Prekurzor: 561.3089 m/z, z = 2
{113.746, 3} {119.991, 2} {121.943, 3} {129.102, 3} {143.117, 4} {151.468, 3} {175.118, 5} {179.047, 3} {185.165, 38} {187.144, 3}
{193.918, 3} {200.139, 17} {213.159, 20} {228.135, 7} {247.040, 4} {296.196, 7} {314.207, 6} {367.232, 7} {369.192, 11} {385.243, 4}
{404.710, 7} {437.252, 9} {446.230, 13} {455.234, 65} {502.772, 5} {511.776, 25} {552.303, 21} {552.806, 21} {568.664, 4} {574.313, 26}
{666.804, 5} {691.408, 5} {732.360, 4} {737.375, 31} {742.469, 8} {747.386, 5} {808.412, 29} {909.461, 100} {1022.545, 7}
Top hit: VLTAYHYVR
Conf.: 99%
Modified residues: none; Formula: C53H80N14O13; Mass error: +0.3 ppm; Share of listed intensity explained: 84%; Bond coverage: 7 of 8; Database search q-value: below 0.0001; Taxon: Ferrimicrobium acidiphilum; Neutral mass: 1120.603 Da; Peptide ends: one end was not made by the enzyme; Order not shown by the fragments: Y7-V8
Identified fragments:
{113.746, 3}[unknown] {119.991, 2}[unknown] {121.943, 3}[unknown] {129.102, 3}[unknown] {143.117, 4}[unknown] {151.468, 3}[unknown] {175.118, 5}[y1] {179.047, 3}[unknown] {185.165, 38}[a2] {187.144, 3}[unknown]
{193.918, 3}[unknown] {200.139, 17}[unknown] {213.159, 20}[b2] {228.135, 7}[unknown] {247.040, 4}[unknown] {296.196, 7}[b3-18] {314.207, 6}[b3] {367.232, 7}[b4-18] {369.192, 11}[y5(2+)] {385.243, 4}[b4]
{404.710, 7}[y6(2+)] {437.252, 9}[y3] {446.230, 13}[y7-18(2+)] {455.234, 65}[y7(2+)] {502.772, 5}[y8-18(2+)] {511.776, 25}[y8(2+)] {552.303, 21}[p-18(2+)] {552.806, 21}[p-18(2+)+i] {568.664, 4}[unknown] {574.313, 26}[y4]
{666.804, 5}[unknown] {691.408, 5}[unknown] {732.360, 4}[unknown] {737.375, 31}[y5] {742.469, 8}[unknown] {747.386, 5}[unknown] {808.412, 29}[y6] {909.461, 100}[y7] {1022.545, 7}[y8]

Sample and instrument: The sample was sourced from Ferrimicrobium acidiphilum DSM 19497. Experimental condition: strain: DSM 19497; material: cells. Protease for the digest: trypsin. Acquired on Orbitrap Fusion with HCD.